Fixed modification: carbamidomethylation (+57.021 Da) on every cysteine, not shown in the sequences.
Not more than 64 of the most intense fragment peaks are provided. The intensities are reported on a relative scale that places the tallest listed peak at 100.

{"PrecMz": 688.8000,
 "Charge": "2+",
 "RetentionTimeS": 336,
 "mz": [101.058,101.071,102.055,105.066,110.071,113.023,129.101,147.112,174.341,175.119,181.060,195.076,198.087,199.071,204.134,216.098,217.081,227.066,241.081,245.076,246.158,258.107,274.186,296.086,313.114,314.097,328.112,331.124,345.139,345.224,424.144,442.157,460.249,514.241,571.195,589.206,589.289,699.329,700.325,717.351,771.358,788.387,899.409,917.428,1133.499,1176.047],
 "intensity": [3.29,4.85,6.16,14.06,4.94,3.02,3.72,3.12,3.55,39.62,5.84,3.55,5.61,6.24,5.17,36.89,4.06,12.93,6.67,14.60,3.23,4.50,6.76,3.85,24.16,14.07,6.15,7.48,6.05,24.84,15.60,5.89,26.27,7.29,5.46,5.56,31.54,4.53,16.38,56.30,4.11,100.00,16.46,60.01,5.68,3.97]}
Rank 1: EDSQEAQEDAVR
How sure: 99%
Alternative assignments: none close
Modifications: none
Formula: C53H85N17O26
Explained intensity: 84%
Bond coverage: 9 of 11
Protein: Eukaryotic translation initiation factor 3 subunit M (eif3m, Q54KZ8)
Protein positions: 206-217
Species: Dictyostelium discoideum
Fragment ions: y1+ 175.119; y2+ 274.186; y3+ 345.224; y4+ 460.249; y5+ 589.289; y6+ 717.351; y7+ 788.387; y8+ 917.428; b2+ 245.076; b5+ 589.206; y6-H2O+ 699.329; y6-NH3+ 700.325; y7-NH3+ 771.358; y8-H2O+ 899.409; y9-H2O++ 514.241; b2-H2O+ 227.066; b3-H2O+ 314.097; b4-H2O+ 442.157; b5-H2O+ 571.195; a1+ 102.055; a2+ 217.081; internal SQ-H2O 198.087; internal SQ 216.098; internal QE 258.107; internal DSQ-H2O 313.114; internal DSQ 331.124; internal SQE 345.139; Imm-Q 101.071

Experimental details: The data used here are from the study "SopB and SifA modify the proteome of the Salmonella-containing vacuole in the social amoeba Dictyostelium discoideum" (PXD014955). The study covers Dictyostelium discoideum and Salmonella enterica subsp. enterica serovar Typhimurium str. 14028S. Experimental condition: fraction: gel slice 7. Digestion: trypsin. Instrument and fragmentation method: Q Exactive, HCD.